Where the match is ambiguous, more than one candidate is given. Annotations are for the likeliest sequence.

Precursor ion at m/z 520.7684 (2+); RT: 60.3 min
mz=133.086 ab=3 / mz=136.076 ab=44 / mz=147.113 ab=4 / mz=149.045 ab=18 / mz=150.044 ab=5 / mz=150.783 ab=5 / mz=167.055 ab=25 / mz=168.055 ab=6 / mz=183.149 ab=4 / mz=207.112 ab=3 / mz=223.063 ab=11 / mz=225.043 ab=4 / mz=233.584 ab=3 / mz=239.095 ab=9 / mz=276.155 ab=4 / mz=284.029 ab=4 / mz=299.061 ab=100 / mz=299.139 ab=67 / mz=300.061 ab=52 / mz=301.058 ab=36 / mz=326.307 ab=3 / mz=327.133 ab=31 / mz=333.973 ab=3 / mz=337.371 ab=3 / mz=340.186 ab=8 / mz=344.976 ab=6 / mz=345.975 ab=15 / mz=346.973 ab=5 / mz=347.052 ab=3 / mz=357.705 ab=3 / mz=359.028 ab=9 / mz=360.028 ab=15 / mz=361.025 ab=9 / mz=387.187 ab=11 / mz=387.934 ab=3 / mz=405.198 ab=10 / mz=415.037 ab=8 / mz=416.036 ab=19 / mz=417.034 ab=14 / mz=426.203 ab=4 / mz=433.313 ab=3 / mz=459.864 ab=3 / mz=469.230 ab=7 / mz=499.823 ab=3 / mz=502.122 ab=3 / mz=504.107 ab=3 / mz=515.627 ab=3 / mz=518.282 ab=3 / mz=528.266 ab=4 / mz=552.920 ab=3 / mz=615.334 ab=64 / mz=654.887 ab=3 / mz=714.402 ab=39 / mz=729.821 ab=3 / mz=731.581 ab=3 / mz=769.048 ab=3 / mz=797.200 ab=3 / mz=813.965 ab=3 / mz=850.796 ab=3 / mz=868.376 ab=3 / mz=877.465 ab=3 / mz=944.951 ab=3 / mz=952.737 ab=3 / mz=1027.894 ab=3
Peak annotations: 147.113 = y1 +K; 276.155 = y2 +E; 405.198 = y3 +E; 518.282 = y4 +I; 615.334 = y5 +P; 714.402 = y6 +V; 357.705 = y6^2; 877.465 = y7 +Y; 327.133 = b2 +YY; 426.203 = b3 +V; 387.187 = y3-H2O; 299.139 = a2; 340.186 = PIE internal; 469.230 = PIEE internal; 136.076 = imm(Y)
Candidates, best first:
- YYVPIEEK | 99%
Modifications: none
Monoisotopic mass: 1039.5226 Da
Intensity explained: 40%
Bond coverage: 7 of 7
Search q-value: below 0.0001
Protein's organism: Chlamydomonas reinhardtii
Precursor neutral mass: 1039.522 Da
Residues whose order the peaks leave open: none

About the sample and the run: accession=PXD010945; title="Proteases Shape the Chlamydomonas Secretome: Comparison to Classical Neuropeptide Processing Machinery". This one is from Chlamydomonas reinhardtii. Recorded for this sample: material: soluble secretome of mating gametes; extract: SDS-PAGE gel slice, tryptic digest. The protein sample was treated with trypsin for digestion. The mass spectrometer was Orbitrap Fusion.